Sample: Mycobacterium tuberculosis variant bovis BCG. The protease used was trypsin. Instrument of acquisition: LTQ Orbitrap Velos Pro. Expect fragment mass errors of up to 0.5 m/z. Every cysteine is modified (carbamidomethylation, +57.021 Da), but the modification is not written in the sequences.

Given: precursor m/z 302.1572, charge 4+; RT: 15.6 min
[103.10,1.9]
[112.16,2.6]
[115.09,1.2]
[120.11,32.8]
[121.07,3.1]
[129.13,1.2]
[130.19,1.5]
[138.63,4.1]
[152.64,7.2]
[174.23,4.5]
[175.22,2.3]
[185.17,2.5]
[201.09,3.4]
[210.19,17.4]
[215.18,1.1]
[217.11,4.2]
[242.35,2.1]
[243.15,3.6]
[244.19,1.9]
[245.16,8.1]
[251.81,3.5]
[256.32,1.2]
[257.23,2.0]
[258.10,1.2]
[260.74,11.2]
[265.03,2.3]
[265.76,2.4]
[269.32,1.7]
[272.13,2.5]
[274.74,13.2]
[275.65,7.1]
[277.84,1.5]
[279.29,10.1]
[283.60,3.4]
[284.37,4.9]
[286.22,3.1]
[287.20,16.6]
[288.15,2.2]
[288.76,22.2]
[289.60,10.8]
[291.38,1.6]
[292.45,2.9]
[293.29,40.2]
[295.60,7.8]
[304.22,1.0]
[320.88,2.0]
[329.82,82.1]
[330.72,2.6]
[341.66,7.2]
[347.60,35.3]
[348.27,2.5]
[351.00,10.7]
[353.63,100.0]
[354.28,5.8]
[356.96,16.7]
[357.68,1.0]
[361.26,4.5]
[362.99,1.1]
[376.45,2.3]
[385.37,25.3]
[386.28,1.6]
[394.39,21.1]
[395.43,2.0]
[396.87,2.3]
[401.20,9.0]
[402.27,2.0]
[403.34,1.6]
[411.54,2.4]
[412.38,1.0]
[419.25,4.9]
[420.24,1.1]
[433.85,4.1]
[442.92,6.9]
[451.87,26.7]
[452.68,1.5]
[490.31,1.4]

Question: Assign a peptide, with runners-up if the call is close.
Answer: FRDETRPER (0.99)

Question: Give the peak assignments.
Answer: imm. F = 120.11 | b3^2+ = 210.19 | b4^2+ = 274.74 | y4^2+ = 279.29 | b2-NH3 or y2-NH3 = 287.20 | y5^2+ = 329.82 | y8^3+ = 353.63 | y6-H2O^2+ = 385.37 | y6^2+ or b6-H2O^2+ = 394.39 | y3 = 401.20 | b3 = 419.25 | b3 13C = 420.24 | y7^2+ or b7^2+ = 451.87

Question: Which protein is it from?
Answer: Uncharacterized protein Rv1265 (Rv1265, P9WM49), residues 118 to 126.

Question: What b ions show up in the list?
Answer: b3 and b4.